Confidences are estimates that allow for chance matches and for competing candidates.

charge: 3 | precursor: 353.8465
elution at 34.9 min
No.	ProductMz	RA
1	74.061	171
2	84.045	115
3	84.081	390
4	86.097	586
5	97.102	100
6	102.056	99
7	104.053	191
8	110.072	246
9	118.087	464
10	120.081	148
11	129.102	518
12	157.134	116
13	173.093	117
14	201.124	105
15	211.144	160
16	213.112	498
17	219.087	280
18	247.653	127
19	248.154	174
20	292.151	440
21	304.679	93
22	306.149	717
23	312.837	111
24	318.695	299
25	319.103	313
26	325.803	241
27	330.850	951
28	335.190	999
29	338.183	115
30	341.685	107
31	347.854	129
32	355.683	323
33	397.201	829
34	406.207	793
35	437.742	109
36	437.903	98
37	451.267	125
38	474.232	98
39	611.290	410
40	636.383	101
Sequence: RETSHVTMV, probability 0.99
Precursor error: -0.2 ppm
From protein: E3 ubiquitin-protein transferase MAEA (MAEA, Q7L5Y9)
Order taken from the database: R1-S4
Assigned peaks: y1 = 118.09; b4 = 474.23; b5 = 611.29; b5^2 = 306.15; b6^2 = 355.68; b7^2 = 406.21; b7-H2O^2 = 397.20; int HVT = 338.18; T immonium = 74.06; E-H2O immonium = 84.05; E immonium = 102.06; M immonium = 104.05; H immonium = 110.07

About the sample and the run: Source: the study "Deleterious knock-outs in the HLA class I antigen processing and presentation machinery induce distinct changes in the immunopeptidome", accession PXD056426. Organism of origin: Homo sapiens. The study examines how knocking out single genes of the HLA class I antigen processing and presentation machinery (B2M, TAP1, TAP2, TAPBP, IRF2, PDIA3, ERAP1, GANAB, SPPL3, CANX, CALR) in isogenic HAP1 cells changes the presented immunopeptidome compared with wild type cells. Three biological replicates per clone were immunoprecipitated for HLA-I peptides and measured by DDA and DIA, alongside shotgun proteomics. Sample conditions: strain: HAP1; material: cultured cells; extract: HLA class I immunopeptides (W6/32 immunoprecipitation). No digest: the peptides were measured without adding a protease. Acquisition details: instrument Q Exactive HF, fragmentation HCD.